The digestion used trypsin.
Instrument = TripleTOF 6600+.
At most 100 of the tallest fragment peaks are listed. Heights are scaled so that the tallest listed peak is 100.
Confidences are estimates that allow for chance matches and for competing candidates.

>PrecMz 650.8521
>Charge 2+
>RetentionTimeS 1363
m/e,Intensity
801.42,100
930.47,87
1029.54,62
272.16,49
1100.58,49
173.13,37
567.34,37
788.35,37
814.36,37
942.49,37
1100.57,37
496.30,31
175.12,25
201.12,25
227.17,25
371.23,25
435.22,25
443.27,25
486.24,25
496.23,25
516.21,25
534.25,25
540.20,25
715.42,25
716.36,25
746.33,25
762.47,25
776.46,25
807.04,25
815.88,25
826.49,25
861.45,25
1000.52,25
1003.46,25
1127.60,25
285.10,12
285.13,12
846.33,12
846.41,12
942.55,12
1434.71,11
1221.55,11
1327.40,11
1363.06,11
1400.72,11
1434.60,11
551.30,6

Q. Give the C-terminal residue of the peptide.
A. Arginine, written R.

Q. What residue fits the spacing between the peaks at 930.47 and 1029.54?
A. The separation is 99.07, consistent with valine (V) at residue mass 99.07.

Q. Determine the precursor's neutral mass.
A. The value is 1299.690 Da, the product of (m/z − 1.00728) and 2.

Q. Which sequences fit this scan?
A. SLAVESFAHALR [high]

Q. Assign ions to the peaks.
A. 175.12 -> y1; 496.30 -> y4; 567.34 -> y5; 801.42 -> y7; 930.47 -> y8; 1029.54 -> y9; 1100.58 -> y10; 201.12 -> b2; 272.16 -> b3; 371.23 -> b4; 716.36 -> b7-H2O; 173.13 -> a2